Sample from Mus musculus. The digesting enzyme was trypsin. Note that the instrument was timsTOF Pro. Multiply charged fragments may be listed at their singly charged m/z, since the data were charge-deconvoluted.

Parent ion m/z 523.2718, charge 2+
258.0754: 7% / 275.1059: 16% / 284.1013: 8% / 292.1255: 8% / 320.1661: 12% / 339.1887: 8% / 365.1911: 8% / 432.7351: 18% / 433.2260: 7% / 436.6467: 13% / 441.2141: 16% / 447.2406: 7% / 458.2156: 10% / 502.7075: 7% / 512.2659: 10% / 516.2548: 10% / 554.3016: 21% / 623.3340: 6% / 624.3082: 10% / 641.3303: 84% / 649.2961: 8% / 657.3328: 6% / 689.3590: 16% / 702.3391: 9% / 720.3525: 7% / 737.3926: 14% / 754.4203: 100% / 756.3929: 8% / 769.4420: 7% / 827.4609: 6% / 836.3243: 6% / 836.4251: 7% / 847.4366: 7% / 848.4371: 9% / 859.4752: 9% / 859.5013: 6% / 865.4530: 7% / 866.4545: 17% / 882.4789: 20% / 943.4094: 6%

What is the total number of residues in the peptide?
Residues: 8.

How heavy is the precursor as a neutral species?
(m/z − 1.00728) × 2 = 1044.529 Da.

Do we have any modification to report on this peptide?
No, there is none to report.

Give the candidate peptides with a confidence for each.
#1 YQLSIHER (prob. 0.99)

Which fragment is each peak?
754.4203 = y6; 641.3303 = y5; 554.3016 = y4; 882.4789 = y7; 432.7351 = y7-H2O^2; 275.1059 = b2-NH3; 441.2141 = y3; 737.3926 = y6-NH3; 624.3082 = y5-NH3; 292.1255 = b2; 865.4530 = y7-NH3; 433.2260 = y7-NH3^2; 623.3340 = y5-H2O

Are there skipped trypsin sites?
Zero.